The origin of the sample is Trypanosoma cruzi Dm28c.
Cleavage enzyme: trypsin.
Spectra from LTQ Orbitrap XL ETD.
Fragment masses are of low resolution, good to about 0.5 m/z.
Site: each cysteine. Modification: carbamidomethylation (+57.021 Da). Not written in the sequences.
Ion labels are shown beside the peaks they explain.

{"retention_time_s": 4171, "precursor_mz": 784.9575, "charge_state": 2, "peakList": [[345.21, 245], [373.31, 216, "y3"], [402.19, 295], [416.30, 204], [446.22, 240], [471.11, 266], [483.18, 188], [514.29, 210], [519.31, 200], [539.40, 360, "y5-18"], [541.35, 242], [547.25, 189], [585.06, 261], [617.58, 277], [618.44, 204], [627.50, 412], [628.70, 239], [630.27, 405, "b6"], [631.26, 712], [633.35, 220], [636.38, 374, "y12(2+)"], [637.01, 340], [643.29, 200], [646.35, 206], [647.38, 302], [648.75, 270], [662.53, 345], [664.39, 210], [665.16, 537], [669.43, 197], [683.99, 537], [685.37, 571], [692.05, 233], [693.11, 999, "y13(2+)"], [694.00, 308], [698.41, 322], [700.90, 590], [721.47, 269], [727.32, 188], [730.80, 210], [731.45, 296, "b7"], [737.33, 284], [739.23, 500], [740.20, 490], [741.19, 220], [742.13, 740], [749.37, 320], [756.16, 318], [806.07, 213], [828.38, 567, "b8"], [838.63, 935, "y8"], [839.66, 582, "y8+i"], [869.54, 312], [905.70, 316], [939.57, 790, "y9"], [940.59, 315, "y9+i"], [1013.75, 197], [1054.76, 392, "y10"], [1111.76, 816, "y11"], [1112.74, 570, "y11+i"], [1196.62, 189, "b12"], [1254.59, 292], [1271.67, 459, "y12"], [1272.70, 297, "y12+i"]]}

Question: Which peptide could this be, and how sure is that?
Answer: LAICGDTPLAALLIK
P(correct): 0.99

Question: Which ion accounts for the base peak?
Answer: m/z 693.11 is y13(2+): the last 13 residues (ICGDTPLAALLIK), charge 2+.